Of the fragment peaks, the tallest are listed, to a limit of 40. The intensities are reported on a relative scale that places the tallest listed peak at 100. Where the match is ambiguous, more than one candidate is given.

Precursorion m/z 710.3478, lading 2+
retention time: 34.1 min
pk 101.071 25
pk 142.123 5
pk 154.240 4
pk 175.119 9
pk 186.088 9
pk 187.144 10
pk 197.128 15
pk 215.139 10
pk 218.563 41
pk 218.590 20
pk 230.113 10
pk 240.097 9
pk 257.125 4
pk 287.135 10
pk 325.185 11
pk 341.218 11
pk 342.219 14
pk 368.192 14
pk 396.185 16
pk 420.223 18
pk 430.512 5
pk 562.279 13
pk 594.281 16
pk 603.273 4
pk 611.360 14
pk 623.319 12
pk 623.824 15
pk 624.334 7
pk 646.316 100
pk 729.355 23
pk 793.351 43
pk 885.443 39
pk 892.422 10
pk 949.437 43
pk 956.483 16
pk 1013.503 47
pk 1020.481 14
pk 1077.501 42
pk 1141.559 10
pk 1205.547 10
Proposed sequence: LTQGAGVM[Oxidation]PEGTSR (confidence 0.99)
Molecular formula: C57H98N18O22S; Calculated monoisotopic mass: 1418.6824 Da; Precursor error: -0.9 ppm; Backbone bonds with an ion: 9 of 13; Species: Drosophila melanogaster
Peak annotations: immonium Q at 101.071; y1 at 175.119; int. QG at 186.088; a2 at 187.144; b2-H2O at 197.128; b2 at 215.139; int. TQ at 230.113; int. QGA at 257.125; int. TQG at 287.135; b3-H2O at 325.185; y4 at 420.223; y12-H2O^2 at 594.281; y12^2 at 603.273; y6 at 646.316; y7-CH4SO at 729.355; y7 at 793.351; y9-CH4SO at 885.443; y8 at 892.422; y9 at 949.437; y10-CH4SO at 956.483; y11-CH4SO at 1013.503; y10 at 1020.481; y11 at 1077.501; y12-CH4SO at 1141.559; y12 at 1205.547

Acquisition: This one is from Drosophila melanogaster. Sample details: material: flight muscle. Digestion protease: trypsin. For these measurements the instrument was Q Exactive HF and fragmentation was done by HCD.